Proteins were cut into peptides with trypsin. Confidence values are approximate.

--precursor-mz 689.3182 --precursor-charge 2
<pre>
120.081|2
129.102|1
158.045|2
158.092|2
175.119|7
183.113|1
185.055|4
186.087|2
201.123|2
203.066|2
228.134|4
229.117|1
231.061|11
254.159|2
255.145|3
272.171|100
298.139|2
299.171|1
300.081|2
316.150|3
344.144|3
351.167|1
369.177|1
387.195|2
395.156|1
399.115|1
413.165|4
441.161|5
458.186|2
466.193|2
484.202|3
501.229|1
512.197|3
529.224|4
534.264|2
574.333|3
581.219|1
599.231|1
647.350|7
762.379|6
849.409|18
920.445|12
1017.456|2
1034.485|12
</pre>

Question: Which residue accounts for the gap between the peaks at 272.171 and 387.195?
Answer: Between the peaks lies a gap of 115.024, matching aspartate (D), for which the residue mass is 115.027.

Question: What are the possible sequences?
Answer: N[+0.9840]DLNASDLFDPR
Confidence: 95%

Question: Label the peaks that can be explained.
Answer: 175.119 -> y1; 272.171 -> y2; 387.195 -> y3; 534.264 -> y4; 647.350 -> y5; 762.379 -> y6; 849.409 -> y7; 920.445 -> y8; 1034.485 -> y9; 231.061 -> b2; 344.144 -> b3; 458.186 -> b4; 529.224 -> b5; 158.092 -> y1-NH3; 254.159 -> y2-H2O; 255.145 -> y2-NH3; 1017.456 -> y9-NH3; 441.161 -> b4-NH3; 512.197 -> b5-NH3; 599.231 -> b6-NH3; 203.066 -> a2; 316.150 -> a3; 501.229 -> a5; 186.087 -> internal NA; 201.123 -> internal DL-CO; 228.134 -> internal LN; 229.117 -> internal DL; 299.171 -> internal LNA; 120.081 -> imm. F